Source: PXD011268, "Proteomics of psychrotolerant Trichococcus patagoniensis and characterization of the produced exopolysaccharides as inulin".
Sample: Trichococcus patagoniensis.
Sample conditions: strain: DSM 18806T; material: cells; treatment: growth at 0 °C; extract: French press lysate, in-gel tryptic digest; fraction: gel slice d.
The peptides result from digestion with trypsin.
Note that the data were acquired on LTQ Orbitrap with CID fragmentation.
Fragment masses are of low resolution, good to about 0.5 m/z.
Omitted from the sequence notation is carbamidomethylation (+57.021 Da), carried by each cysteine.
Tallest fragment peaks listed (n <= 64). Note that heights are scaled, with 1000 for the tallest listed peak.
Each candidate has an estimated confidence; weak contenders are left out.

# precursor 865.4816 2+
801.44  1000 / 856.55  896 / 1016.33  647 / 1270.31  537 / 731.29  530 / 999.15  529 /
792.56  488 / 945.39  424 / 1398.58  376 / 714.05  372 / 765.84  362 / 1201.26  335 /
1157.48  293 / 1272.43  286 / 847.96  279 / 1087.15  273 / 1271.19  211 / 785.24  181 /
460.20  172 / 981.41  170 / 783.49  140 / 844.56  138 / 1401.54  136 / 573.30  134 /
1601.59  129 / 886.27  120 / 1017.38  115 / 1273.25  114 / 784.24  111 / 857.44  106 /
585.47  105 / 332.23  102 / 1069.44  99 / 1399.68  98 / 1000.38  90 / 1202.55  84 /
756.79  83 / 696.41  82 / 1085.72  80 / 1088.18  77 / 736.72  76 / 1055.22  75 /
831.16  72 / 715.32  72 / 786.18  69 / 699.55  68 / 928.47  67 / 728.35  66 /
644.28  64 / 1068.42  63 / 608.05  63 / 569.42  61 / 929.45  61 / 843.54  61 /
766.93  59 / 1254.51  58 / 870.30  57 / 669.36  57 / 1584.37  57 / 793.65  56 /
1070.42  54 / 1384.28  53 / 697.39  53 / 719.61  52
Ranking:
1. KAEEANAATISALKGQK	99%
Mods: none
Monoisotopic mass: 1728.9370 Da
Precursor error: +6.7 ppm
Intensity explained: 82%
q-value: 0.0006
Protein match: Large ribosomal subunit protein bL9 (rplI, A0A2T5III4)
Organism: Trichococcus patagoniensis
Observed mass: 1728.949 Da
Marked peaks: {"801.44": "y16^2", "856.55": "prec-H2O^2", "1016.33": "y10", "1270.31": "b13", "731.29": "y7", "999.15": "b10", "792.56": "b16^2 or y16-H2O^2", "945.39": "y9", "1398.58": "b14", "714.05": "b7", "765.84": "y15^2", "1201.26": "y12", "1157.48": "b12", "1272.43": "y13", "1087.15": "y11", "1271.19": "b13 isotope", "785.24": "b8", "460.20": "y4", "981.41": "b10-H2O", "844.56": "y8", "1401.54": "y14", "573.30": "y5", "1601.59": "y16", "886.27": "b9", "1017.38": "y10 isotope", "1273.25": "y13 isotope", "332.23": "y3", "1069.44": "y11-H2O or b11-NH3", "1399.68": "b14 isotope", "756.79": "y15-H2O^2", "1088.18": "y11 isotope", "786.18": "b8 isotope", "928.47": "y9-NH3", "728.35": "b15^2", "644.28": "y6", "1068.42": "b11-H2O", "1254.51": "y13-H2O"}